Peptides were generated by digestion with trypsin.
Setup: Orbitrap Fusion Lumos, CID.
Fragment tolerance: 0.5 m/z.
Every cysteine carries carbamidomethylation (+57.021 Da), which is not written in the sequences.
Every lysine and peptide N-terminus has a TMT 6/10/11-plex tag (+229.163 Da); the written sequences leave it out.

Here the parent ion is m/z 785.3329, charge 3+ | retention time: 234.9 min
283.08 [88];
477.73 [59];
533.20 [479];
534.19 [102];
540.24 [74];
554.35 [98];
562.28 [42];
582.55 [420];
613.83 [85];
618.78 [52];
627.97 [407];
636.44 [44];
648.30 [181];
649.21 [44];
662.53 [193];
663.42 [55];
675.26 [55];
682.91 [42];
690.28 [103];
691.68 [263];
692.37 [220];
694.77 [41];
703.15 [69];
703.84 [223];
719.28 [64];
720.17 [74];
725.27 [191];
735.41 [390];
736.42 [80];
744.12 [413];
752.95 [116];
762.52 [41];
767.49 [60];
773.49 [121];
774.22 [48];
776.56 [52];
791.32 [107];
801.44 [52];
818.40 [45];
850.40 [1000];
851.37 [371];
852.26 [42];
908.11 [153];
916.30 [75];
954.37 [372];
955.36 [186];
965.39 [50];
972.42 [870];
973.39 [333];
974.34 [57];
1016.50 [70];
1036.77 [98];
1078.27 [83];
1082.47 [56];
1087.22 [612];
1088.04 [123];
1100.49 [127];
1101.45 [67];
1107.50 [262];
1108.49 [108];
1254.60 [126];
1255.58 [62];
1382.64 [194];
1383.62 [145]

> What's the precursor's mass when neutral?
Neutral mass: 2352.977 Da; formula: (m/z − 1.00728) × 3.

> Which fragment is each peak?
y2 +TY = 283.08, y4 +EQ = 540.24, y9 = 1100.49, b4 = 735.41, b5 +D = 850.40, b7 +PC = 1107.50, b7++ = 554.35, b8 +F = 1254.60, b8++ = 627.97, b9 +Q = 1382.64, b9++ = 691.68, b13++ = 908.11, b15++ +EQ = 1036.77, b16++ +T = 1087.22, y8-H2O++ = 477.73, y9-H2O = 1082.47, y13-H2O++ = 801.44, b8-H2O++ = 618.78, b9-H2O++ = 682.91, b16-H2O++ = 1078.27, y8 or b14++ = 972.42, b4 isotope = 736.42, b5 isotope = 851.37, y9 isotope = 1101.45, b7 isotope = 1108.49, b8 isotope = 1255.58, b9 isotope = 1383.62

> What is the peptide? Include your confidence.
DFGWDPCFQPDGYEQTY
Confidence: 99%
Alternatives: none in contention